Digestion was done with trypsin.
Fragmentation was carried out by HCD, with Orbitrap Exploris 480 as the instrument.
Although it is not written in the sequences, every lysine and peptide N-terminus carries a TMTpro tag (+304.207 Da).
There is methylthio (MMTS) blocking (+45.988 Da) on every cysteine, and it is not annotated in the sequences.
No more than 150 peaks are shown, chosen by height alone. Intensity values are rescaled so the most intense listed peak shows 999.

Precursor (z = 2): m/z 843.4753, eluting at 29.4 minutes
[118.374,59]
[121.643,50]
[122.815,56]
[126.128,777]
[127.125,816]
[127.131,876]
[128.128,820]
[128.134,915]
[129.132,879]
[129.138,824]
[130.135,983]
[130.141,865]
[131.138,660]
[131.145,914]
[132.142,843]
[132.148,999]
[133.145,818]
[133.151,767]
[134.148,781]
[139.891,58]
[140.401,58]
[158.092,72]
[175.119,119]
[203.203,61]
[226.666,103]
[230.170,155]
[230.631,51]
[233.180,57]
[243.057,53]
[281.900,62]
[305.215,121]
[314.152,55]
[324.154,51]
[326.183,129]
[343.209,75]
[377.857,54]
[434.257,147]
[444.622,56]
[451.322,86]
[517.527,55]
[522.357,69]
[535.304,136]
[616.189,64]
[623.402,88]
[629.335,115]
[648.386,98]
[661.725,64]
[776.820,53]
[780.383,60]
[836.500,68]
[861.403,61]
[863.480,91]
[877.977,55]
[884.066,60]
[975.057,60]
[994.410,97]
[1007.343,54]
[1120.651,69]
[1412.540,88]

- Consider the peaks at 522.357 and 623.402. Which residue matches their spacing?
  Gap of 101.045 observed, consistent with residue mass 101.048 for threonine (T).

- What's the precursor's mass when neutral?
  Subtract 1.00728 from the m/z and multiply the result by 2: 1684.936 Da.

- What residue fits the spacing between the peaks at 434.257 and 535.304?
  The spacing comes out at 101.047. That corresponds to threonine (T), residue mass 101.048.

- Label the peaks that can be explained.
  {"451.32": "y1 +K", "522.36": "y2 +A", "623.40": "y3 +T", "434.26": "b1 +E", "535.30": "b2 +T", "648.39": "b3 +I", "863.48": "b5 +TN", "305.22": "intact tag", "126.13": "tag reporter", "127.13": "tag reporter", "127.13": "tag reporter", "128.13": "tag reporter", "128.13": "tag reporter", "129.13": "tag reporter", "129.14": "tag reporter", "130.14": "tag reporter", "130.14": "tag reporter", "131.14": "tag reporter", "131.15": "tag reporter", "132.14": "tag reporter", "132.15": "tag reporter", "133.15": "tag reporter", "133.15": "tag reporter", "134.15": "tag reporter"}

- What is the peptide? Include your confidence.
  ETITNAETAK 0.99